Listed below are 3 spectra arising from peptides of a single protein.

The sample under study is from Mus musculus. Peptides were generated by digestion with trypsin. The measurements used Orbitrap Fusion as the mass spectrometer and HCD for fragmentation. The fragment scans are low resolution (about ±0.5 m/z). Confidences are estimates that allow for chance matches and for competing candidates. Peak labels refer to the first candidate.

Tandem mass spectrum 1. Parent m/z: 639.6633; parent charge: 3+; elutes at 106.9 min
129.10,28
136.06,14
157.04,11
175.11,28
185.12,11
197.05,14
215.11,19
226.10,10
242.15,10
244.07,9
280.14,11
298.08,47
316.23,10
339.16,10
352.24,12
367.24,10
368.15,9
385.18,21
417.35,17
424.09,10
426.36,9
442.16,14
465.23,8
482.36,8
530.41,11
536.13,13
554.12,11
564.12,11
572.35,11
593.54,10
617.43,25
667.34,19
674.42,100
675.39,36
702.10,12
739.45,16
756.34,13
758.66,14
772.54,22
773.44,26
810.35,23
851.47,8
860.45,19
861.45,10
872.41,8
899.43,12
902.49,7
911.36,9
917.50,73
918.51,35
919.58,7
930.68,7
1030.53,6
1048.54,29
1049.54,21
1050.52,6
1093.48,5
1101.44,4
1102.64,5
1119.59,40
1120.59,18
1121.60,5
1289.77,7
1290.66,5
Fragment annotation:
175.11: y1
417.35: y3
530.41: y4
617.43: y5
674.42: y6
773.44: y7
860.45: y8
917.50: y9
1048.54: y10
1119.59: y11
1289.77: y13
902.49: y19++
215.11: b2
316.23: b3
872.41: b19++
157.04: y1-H2O
899.43: y9-H2O
1030.53: y10-H2O
1102.64: y11-NH3
197.05: b2-H2O
298.08: b3-H2O
385.18: b4-H2O
442.16: b5-H2O
667.34: b8-H2O
851.47: b10-H2O
426.36: b10-H2O++
675.39: y6 isotope
861.45: y8 isotope
918.51: y9 isotope
1049.54: y10 isotope
1120.59: y11 isotope
1290.66: y13 isotope
Match: [+42.0106]-ATTSGPAGIAMGSVGSLLER
Probability: 0.99
Other contenders: n/a

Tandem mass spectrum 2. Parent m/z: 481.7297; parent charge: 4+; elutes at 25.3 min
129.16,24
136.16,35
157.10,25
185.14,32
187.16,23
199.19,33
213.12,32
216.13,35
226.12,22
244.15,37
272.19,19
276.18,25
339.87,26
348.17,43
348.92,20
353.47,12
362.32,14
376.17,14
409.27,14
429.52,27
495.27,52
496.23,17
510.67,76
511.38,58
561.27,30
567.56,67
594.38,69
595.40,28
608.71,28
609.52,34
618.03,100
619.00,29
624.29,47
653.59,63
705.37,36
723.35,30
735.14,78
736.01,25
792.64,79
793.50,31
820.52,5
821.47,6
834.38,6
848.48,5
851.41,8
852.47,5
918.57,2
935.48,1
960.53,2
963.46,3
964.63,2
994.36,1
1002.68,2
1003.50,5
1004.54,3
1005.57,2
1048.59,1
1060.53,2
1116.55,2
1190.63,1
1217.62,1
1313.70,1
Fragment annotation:
272.19: y2
409.27: y3
429.52: y6++
510.67: y7++
567.56: y8++
618.03: y9++
653.59: y10++
735.14: y11++
792.64: y12++
561.27: y13+++
244.15: b2
157.10: y1-H2O
1003.50: y7-NH3
226.12: b2-H2O
216.13: a2
136.16: imm Y
1004.54: y7-NH3 isotope
Match: NEPDYATLYYREHPR
Probability: 0.99
Other contenders: n/a

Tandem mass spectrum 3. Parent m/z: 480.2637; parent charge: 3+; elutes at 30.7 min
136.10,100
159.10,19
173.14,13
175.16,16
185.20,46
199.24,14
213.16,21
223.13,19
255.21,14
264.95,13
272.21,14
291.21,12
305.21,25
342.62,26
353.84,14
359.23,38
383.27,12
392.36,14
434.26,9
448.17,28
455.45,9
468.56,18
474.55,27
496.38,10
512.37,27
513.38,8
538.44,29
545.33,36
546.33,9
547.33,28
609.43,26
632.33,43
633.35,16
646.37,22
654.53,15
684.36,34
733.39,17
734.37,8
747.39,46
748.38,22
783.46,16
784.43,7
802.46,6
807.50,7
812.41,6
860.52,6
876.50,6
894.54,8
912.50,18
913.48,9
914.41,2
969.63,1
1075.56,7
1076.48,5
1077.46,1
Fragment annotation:
175.16: y1
272.21: y2
359.23: y3
545.33: y4
632.33: y5
733.39: y6
383.27: b3
512.37: b4
609.43: b5
305.21: b5++
353.84: b6++
807.50: b7
894.54: b8
448.17: b8++
255.21: y2-NH3
812.41: y7-H2O
455.45: y8-H2O++
654.53: y11-H2O++
876.50: b8-H2O
199.24: a2
474.55: precursor-H2O+++
159.10: imm W
513.38: b4 isotope
546.33: y4 isotope
633.35: y5 isotope
734.37: y6 isotope
Match: LLREPPTSWSPR
Probability: 0.99
Other contenders: n/a

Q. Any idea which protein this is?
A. NEDD4-binding protein 3 (N4bp3, Q8C7U1).

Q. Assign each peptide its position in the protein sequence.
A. ATTSGPAGIAMGSVGSLLER (2-21), NEPDYATLYYREHPR (75-89), LLREPPTSWSPR (520-531).

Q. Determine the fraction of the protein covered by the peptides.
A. Coverage = 47/537 residues = 9%.